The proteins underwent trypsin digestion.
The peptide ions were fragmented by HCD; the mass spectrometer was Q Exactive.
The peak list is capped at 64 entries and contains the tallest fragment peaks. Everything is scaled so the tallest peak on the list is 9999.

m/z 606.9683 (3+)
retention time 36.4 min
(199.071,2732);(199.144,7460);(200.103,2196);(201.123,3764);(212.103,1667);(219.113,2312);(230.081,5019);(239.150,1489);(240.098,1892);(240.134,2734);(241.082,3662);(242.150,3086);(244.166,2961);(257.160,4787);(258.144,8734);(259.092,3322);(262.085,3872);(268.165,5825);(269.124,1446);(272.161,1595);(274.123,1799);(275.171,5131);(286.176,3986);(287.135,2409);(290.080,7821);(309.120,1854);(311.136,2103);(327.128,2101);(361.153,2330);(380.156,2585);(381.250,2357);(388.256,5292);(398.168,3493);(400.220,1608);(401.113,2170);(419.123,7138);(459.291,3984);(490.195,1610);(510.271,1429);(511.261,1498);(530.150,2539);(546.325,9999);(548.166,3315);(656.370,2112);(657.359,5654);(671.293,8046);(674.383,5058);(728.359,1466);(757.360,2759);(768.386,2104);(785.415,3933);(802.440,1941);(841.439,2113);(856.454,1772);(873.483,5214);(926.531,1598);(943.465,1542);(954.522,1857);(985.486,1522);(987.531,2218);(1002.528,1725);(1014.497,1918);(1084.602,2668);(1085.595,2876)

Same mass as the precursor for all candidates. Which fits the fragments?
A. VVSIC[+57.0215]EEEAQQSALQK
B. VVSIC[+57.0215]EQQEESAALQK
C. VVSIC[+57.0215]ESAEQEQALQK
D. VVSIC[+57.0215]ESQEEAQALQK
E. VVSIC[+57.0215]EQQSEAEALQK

A = VVSIC[+57.0215]EEEAQQSALQK.

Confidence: near certain
Marked peaks: 546.33 is y5; 258.14 is y2-NH3; 199.14 is b2; 419.12 is internal-C[+57.0215]EE; 268.17 is b3-H2O; 657.36 is y6-NH3; 388.26 is y3; 873.48 is y8; 275.17 is y2; 674.38 is y6; 257.16 is y2-H2O; 286.18 is b3; 459.29 is y4; 785.42 is y7-NH3; 548.17 is internal-C[+57.0215]EEE; 287.14 is internal-QSA; 381.25 is b4-H2O; 361.15 is internal-SIC[+57.0215]; 401.11 is internal-C[+57.0215]EE-H2O; 656.37 is y6-H2O; 802.44 is y7; 856.45 is y8-NH3; 1002.53 is y9; 490.20 is internal-SIC[+57.0215]E; 400.22 is internal-QSAL; 272.16 is internal-SAL; 985.49 is y9-NH3; 269.12 is internal-QSA-H2O